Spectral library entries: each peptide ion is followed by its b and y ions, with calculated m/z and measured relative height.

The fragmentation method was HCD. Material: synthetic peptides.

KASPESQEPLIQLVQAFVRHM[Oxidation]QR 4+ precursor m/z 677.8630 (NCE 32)
175.1190 5 y1
200.1394 4 b2
287.1714 12 b3
300.6530 1 b6++
364.6823 2 b7++
372.1901 1 y5++
384.2242 1 b4
429.2036 14 b8++
429.8961 2 y10+++
477.7300 24 b9++
495.2585 5 y7++
510.2770 1 y12+++
513.2667 13 b5
530.7771 9 y8++
534.2720 7 b10++
547.9717 3 y13+++
587.2719 2 y4
590.8140 5 b11++
594.8064 28 y9++
600.2988 8 b6
618.0173 23 y15+++
644.3406 62 y10++
654.8433 5 b12++
700.8826 63 y11++
711.3854 4 b13++
728.3574 18 b7
764.9119 100 y12++
821.4539 49 y13++
857.4000 42 b8
877.9960 11 y14++
926.5223 34 y15++
991.0436 3 y16++
1067.5367 26 b10
1180.6208 5 b11
1308.6794 1 b12

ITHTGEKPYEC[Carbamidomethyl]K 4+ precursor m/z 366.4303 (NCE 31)
147.1128 12 y1
307.1435 60 y2
348.6547 70 y5++
352.1979 2 b3
412.7022 8 y6++
416.8608 24 y10+++
436.1860 20 y3
439.5362 2 b11+++
450.5433 24 y11+++
477.2235 3 y7++
505.7342 15 y8++
556.2581 54 y9++
599.2494 42 y4
624.7875 2 y10++
696.3021 100 y5
824.3971 9 y6
1010.4612 4 y8

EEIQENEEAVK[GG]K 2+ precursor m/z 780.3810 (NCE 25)
147.1128 22 y1
259.0925 59 b2
372.1765 22 b3
389.2507 58 y2
488.3191 22 y3
500.2351 12 b4
559.3562 23 y4
594.7964 30 y9++
629.2777 13 b5
651.3384 91 y10++
688.3988 27 y5
715.8597 8 y11++
817.4414 24 y6
931.4843 74 y7
1060.5270 100 y8
1072.4429 11 b9
1188.5854 74 y9
1301.6696 18 y10
1413.6492 11 b11

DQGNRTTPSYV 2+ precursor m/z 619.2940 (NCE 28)
118.0863 7 y1
244.0928 19 b2
281.1496 49 y2
465.2344 49 y4
479.2229 7 b9++
560.7545 8 b10++
773.3536 100 b7
957.4385 81 b9
994.4952 39 y9
1120.5018 22 b10